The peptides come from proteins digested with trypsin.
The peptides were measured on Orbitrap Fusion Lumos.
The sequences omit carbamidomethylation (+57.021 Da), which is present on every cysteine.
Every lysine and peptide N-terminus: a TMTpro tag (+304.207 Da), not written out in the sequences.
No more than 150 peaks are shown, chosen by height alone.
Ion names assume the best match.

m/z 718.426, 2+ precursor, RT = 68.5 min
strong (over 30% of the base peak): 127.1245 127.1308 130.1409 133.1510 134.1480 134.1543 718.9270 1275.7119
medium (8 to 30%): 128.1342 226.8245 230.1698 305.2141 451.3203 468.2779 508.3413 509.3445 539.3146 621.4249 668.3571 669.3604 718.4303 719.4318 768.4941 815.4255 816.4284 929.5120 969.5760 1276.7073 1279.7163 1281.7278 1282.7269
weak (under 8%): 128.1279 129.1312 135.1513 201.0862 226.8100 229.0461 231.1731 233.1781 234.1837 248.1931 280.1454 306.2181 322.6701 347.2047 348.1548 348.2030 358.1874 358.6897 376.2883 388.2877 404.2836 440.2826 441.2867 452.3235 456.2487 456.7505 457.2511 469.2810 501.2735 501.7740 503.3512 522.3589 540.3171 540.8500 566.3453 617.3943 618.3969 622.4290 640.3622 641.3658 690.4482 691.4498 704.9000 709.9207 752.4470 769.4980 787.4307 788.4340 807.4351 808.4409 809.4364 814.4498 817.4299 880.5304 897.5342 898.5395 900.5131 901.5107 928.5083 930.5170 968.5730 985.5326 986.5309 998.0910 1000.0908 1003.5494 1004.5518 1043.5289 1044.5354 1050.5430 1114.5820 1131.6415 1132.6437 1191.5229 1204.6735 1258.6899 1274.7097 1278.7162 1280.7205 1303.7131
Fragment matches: tag reporter (127.1245), tag reporter (127.1308), tag reporter (128.1279), tag reporter (128.1342), tag reporter (129.1312), tag reporter (130.1409), tag reporter (133.1510), tag reporter (134.1480), tag reporter (134.1543), tag reporter (135.1513), intact tag (305.2141), intact tag+i (306.2181), internal-AEF (348.1548), a1 (440.2826), a1+i (441.2867), y1 (451.3203), y1+i (452.3235), b1 (468.2779), b1+i (469.2810), y2 (508.3413), y2+i (509.3445), b2 (539.3146), b2+i (540.3171), y3 (621.4249), y3+i (622.4290), a3 (640.3622), a3+i (641.3658), b3 (668.3571), b3+i (669.3604), precursor^2 (718.4303), y4 (768.4941), y4+i (769.4980), a4 (787.4307), b4 (815.4255), y5 (897.5342), a5 (900.5131), b5 (928.5083), y6 (968.5730), b6 (985.5326)
Proposed peptide: YAEFIGK (99%)
Modifications: only the fixed ones
Elemental formula: C56[13C]14H108N10[15N]4O17
Calculated mass: 1434.8368 Da
Cleavages seen: 6 of 6
Measured neutral mass: 1434.837 Da